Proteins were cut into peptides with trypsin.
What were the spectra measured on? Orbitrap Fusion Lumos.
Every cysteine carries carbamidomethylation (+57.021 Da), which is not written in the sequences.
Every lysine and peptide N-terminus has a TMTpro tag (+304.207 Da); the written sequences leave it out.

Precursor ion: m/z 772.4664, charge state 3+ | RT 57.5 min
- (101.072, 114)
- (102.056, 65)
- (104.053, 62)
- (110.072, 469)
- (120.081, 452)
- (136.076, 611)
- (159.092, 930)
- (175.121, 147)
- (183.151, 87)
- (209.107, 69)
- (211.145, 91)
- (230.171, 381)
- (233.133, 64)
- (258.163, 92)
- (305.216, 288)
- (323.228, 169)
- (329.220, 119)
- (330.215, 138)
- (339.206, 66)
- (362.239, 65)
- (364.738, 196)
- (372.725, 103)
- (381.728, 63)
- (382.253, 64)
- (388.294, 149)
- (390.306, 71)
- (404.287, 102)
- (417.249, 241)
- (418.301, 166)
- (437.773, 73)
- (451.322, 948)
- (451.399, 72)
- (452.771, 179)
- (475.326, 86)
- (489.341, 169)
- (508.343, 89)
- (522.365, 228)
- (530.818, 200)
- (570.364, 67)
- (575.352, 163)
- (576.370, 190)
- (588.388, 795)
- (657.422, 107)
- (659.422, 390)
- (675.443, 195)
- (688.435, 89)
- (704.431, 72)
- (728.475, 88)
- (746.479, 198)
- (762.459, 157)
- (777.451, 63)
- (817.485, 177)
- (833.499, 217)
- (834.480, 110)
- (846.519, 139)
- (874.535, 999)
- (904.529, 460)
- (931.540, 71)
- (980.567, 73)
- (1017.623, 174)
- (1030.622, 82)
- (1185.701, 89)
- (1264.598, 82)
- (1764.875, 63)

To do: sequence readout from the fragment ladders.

From precursor m/z 772.4664 and charge 3+, the neutral mass comes to 2314.377 Da.

The y ions, taken from the C-terminus, build up from water plus a proton (19.018):
y1 451.322: +432.304 = K(+304.21)
y2 522.365: +71.043 = A
y3 659.422: +137.057 = H
y? 1185.701: +526.279 = an unresolved gap
Going from the last y ion to the whole peptide (MH+): 1129.68 = an unresolved gap

b fragments, read from the N-terminus, starting with one proton (1.007):
b1 362.239: +361.232 = G with the terminal +304.21
b2 475.326: +113.087 = L/I
b3 576.370: +101.044 = T
b4 762.459: +186.089 = W
b5 833.499: +71.040 = A
b6 904.529: +71.030 = A
b7 1017.623: +113.094 = L/I

Between the cleavages of b 1017.623 and y 1185.701, by the precursor mass: 113.07 = L/I

These steps get as far as GLTWAALL[526.279 Da]HAK, leaving the gaps open. Read L as L or I.

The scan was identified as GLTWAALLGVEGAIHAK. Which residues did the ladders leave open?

526.279 Da is GVEGAI, whose residues add up to 526.275.
Calculated mass 2314.366 Da; observed 2314.377 Da.

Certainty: 99%
Fragment matches:
102.06  E immonium
110.07  H immonium
159.09  W immonium
305.22  whole tag
330.22  y3++
362.24  b1
451.32  y1
475.33  b2
522.37  y2
576.37  b3
659.42  y3
762.46  b4
833.50  b5
904.53  b6
1017.62  b7
1185.70  y9